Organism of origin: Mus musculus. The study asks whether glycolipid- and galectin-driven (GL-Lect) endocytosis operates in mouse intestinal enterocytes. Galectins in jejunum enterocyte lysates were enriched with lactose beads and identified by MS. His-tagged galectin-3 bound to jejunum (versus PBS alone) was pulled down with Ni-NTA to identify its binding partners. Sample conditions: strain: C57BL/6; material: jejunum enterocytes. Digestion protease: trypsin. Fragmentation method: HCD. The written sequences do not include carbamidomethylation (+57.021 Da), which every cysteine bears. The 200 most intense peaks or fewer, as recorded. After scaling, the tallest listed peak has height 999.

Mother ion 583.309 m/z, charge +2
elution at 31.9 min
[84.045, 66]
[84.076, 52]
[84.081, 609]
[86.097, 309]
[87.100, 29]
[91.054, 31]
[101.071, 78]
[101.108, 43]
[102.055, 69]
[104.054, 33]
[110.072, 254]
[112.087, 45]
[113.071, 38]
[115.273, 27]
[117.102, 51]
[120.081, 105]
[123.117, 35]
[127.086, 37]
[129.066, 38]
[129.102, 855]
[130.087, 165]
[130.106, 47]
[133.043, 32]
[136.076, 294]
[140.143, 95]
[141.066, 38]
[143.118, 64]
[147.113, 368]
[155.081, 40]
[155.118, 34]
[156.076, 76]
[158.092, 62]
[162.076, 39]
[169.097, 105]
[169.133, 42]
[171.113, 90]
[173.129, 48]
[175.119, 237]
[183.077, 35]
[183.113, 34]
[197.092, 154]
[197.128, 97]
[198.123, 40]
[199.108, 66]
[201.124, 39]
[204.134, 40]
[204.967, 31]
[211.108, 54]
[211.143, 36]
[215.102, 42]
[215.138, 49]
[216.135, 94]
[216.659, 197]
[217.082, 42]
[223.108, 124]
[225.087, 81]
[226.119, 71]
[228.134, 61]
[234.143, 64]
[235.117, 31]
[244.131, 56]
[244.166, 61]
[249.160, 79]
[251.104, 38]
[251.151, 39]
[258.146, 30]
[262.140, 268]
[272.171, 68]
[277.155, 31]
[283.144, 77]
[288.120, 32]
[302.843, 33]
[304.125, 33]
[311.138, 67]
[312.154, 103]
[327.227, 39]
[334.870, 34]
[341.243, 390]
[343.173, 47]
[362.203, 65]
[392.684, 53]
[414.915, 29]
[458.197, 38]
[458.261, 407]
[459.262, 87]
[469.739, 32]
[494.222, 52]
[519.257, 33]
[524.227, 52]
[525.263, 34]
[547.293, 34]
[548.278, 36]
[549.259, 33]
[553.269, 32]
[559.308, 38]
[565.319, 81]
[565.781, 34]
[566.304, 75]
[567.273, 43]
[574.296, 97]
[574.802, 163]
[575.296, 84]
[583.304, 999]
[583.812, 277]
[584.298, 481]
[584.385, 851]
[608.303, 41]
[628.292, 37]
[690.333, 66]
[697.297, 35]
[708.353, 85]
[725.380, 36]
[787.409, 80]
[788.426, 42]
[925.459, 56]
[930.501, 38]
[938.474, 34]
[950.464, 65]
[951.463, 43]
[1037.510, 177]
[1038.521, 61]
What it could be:
- KSYDLTPVDK - 99%
PTMs: none
Calculated mass: 1164.6027 Da
Matched intensity: 45%
Cleavages seen: 8 of 9
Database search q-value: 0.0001
Protein's organism: Mus musculus
Precursor neutral mass: 1164.603 Da
Fragment ions:
583.304 → p^2
129.102 → y1-18
84.081 → Imm-K-17
458.261 → y4
147.113 → y1
86.097 → Imm-L/I
136.076 → Imm-Y
262.140 → y2
1037.510 → y9
130.087 → y1-17
574.802 → p-17^2
312.154 → int. PVD
574.296 → p-18^2
216.135 → b2
459.262 → y4 M+1
708.353 → b6
787.409 → y7
199.108 → b2-17
690.333 → b6-18
950.464 → y8
1038.521 → y9 M+1
244.131 → y2-18
494.222 → b4
130.106 → y1-18 M+1
951.463 → y8 M+1
101.108 → a1
198.123 → b2-18
559.308 → y5
519.257 → y9^2
87.100 → Imm-L/I M+1